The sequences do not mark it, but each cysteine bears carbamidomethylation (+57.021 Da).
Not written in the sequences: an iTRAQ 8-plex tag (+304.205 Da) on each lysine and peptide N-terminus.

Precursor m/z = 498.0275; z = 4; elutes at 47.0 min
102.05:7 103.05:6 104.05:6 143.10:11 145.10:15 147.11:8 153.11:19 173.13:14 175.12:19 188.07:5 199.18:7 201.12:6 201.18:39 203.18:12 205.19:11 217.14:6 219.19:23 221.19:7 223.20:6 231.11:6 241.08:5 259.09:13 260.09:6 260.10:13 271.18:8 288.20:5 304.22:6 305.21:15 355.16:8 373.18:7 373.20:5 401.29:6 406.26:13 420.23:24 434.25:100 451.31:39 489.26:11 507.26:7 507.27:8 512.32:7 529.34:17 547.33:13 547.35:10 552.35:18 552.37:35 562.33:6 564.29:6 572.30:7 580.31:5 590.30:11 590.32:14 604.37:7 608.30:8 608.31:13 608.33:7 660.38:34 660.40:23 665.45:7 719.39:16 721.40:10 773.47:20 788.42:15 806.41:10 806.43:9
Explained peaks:
* 451.31 = y(1)
* 552.37 = y(2)
* 665.45 = y(3)
* 434.25 = b(1)
* 547.33 = b(2)
* 604.37 = b(3)
* 719.39 = b(4)
* 806.41 = b(5)
* 788.42 = b(5)-H2O
* 406.26 = a(1)
* 260.09 = GDS internal
* 102.05 = imm(E)
* 305.21 = tag ion
Interpretation: EIGDSLEEFLTK, 0.99
Molecular formula: C75[13C]14H145N19[15N]2O29 | Calculated mass: 1988.0927 Da | Mass error: -5.9 ppm | Explained intensity: 33% | Bonds covered: 8 of 11 | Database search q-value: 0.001

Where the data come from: Sample organism: Arachis hypogaea. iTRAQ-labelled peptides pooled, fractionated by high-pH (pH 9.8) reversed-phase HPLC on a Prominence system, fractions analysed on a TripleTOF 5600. Conditions of this sample: run type: fraction series; material: shell; extract: high-pH reversed-phase peptide fraction; itraq channels: mixed treatment conditions. Proteins were proteolysed with trypsin. The experiment used TripleTOF 5600 as its mass spectrometer.